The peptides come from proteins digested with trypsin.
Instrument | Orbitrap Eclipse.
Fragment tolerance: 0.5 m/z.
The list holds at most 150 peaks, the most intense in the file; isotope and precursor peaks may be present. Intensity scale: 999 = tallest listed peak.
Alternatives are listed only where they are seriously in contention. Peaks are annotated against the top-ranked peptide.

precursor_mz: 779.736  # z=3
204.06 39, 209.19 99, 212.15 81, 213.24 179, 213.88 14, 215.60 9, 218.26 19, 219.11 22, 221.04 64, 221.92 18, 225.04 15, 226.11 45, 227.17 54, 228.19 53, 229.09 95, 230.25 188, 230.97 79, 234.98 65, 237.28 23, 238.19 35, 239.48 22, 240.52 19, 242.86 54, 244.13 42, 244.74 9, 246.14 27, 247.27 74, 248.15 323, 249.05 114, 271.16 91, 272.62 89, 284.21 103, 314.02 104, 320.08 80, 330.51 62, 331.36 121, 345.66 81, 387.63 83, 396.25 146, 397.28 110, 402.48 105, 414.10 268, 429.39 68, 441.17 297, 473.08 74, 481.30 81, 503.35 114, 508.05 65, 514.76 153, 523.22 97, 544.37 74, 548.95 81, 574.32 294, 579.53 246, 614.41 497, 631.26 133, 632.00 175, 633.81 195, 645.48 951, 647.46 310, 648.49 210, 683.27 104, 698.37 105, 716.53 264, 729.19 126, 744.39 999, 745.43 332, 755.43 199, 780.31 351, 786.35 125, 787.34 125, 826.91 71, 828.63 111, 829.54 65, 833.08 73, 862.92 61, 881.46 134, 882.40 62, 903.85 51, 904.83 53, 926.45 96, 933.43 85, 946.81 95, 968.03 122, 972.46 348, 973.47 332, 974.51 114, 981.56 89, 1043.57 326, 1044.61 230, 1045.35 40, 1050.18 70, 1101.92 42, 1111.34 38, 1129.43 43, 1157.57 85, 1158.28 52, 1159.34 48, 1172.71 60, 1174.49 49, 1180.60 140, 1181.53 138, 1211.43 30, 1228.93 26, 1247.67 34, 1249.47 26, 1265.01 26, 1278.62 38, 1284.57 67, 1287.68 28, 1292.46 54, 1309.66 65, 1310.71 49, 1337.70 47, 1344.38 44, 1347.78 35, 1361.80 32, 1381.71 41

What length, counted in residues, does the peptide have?
The peptide is 20 residues long.

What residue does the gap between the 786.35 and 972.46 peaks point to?
The distance between the peaks is 186.11, which fits the residue mass of tryptophan (W), 186.08.

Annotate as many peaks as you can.
614.41 = y6 | 786.35 = y8 | 972.46 = y9 | 1043.57 = y10 | 1180.60 = y11 | 1309.66 = y12 | 729.19 = y13^2 | 503.35 = b3 | 574.32 = b4 | 645.48 = b5 | 744.39 = b6 | 881.46 = b7 | 514.76 = b8^2 | 1157.57 = b9 | 579.53 = b9^2 | 683.27 = b11^2 | 271.16 = y2-17 | 745.43 = b6 iso1 | 1044.61 = y10 iso1 | 1310.71 = y12 iso1

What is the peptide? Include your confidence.
(tmt)-DGTAAVHFEHAWGDGVAVLR, 0.99

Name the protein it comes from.
Carnitine O-palmitoyltransferase 2, mitochondrial (Cpt2, P52825), residues 363 to 382.